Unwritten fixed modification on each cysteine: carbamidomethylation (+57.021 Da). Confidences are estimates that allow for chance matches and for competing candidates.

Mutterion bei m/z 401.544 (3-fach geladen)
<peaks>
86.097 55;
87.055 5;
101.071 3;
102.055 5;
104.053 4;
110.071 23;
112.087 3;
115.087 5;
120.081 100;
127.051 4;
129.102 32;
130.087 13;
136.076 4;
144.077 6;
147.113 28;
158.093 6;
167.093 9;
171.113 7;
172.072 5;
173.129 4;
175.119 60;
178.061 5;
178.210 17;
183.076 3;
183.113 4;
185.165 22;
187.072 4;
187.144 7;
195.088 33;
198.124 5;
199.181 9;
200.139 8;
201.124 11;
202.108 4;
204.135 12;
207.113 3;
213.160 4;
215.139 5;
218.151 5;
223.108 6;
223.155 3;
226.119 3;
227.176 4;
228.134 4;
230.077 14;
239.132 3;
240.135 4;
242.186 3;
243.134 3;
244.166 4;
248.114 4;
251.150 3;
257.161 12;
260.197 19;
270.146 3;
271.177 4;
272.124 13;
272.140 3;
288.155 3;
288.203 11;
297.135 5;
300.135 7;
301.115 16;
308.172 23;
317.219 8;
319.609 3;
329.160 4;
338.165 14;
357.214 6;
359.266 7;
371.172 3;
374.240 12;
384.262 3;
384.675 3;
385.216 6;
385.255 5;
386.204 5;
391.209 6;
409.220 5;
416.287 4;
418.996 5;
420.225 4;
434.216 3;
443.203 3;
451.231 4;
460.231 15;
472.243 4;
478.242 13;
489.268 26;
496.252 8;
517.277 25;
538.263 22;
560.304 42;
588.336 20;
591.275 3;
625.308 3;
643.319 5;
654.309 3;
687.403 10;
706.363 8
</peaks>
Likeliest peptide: N[Deamidated]NVWKWGGLK [45%] or NN[Deamidated]VWKWGGLK [40%]
Measured neutral mass: 1201.610 Da
Peaks accounted for under the best match:
- Imm-L/I, 86.097
- y1-H2O, 129.102
- y1, 147.113
- y2, 260.197
- b2, 230.077
- y1-NH3, 130.087
- y4, 374.240
- y3, 317.219
- y4-NH3, 357.214
- Imm-N, 87.055
- b5, 643.319
- int. GGL, 228.134
- b5-H2O, 625.308
- y2-H2O, 242.186

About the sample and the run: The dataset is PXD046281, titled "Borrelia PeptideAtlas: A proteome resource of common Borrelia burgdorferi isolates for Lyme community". Sample: Borreliella burgdorferi. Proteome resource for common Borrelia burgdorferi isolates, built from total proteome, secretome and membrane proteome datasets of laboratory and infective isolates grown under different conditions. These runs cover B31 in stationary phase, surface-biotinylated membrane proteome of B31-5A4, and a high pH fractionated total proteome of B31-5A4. Sample conditions: run type: fraction series; strain: B31-5A4; extract: total proteome, high pH reversed-phase fractionation; fraction: fraction 5.